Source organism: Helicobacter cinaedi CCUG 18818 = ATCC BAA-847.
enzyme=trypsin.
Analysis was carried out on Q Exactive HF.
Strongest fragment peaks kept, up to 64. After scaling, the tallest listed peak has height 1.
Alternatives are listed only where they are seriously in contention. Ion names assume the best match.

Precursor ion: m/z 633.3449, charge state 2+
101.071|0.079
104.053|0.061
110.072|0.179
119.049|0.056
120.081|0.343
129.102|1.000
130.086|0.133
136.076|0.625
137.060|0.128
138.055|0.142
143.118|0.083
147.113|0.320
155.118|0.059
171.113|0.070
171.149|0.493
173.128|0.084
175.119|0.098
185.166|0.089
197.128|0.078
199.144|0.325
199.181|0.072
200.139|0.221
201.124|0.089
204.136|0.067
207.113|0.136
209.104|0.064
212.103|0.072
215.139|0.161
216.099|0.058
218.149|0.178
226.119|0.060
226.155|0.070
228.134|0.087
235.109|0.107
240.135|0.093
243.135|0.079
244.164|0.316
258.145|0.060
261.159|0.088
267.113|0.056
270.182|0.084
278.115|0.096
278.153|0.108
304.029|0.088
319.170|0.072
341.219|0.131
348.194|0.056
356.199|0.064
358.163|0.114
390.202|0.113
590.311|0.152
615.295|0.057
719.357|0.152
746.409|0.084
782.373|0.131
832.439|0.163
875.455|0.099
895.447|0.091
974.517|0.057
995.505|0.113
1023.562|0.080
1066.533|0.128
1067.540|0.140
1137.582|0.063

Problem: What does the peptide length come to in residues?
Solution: Residues: 10.

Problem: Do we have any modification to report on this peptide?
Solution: No modifications to list.

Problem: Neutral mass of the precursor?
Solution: Subtract 1.00728 from the m/z and multiply the result by 2: 1264.675 Da.

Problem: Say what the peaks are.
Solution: 129.102 is y1-H2O+ | 120.081 is Imm-F | 147.113 is y1+ | 215.139 is a2+ | 130.086 is y1-NH3+ | 782.373 is y6+ | 278.153 is y2+ | 895.447 is y7+ | 1023.562 is y8+ | 243.135 is b2+ | 104.053 is Imm-M

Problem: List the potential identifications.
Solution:
  LEKIDELFMK (confidence 90%)
Looks chimeric with: VVAYLESIGDAK/2 at m/z 632.84, with 199.144 is b2+ | 218.149 is y2+ | 270.182 is b3+ | 590.311 is y6+ | 719.357 is y7+ | 832.439 is y8+ | 995.505 is y9+